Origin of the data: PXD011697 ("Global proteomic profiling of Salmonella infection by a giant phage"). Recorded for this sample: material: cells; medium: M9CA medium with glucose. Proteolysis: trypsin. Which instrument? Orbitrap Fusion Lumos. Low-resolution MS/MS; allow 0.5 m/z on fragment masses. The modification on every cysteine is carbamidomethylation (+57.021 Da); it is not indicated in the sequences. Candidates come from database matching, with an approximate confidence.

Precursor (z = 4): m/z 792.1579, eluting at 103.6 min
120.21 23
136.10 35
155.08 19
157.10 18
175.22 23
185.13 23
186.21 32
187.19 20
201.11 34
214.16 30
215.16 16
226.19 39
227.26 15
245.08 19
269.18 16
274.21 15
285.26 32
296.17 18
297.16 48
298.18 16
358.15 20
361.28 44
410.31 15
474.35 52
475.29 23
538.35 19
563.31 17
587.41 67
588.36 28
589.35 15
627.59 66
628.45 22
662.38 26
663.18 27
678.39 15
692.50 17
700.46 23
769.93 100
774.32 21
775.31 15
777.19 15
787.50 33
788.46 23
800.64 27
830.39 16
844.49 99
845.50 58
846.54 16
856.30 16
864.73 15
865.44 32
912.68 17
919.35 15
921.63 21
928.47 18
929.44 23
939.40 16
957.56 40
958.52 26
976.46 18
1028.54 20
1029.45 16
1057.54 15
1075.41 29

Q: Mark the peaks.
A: y1 +R = 175.22, y2 +V = 274.21, y3 +S = 361.28, y4 +L = 474.35, y5 +L = 587.41, y6 +L = 700.46, y7 +S = 787.50, y8 +G = 844.49, y9 +L = 957.56, y10 +A = 1028.54, b3 +SAH = 296.17, b6 +PGI = 563.31, b7 +V = 662.38, b10 +QEG = 976.46, b13(2+) +YDE = 692.50, b15(2+) +TD = 800.64, b17(2+) +EI = 921.63, y1-18 = 157.10, y13(2+) or b12(2+) = 627.59, Y immonium = 136.10, y5 13C = 588.36, y8 13C = 845.50, y10 13C = 1029.45

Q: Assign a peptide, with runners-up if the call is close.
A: SAHPGIVQEGYDETDEIAPGAALGSLLLSVR
Conf.: confident
Runners-up: nothing close

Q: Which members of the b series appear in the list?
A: b3, b6, b7, b10, b13, b15 and b17.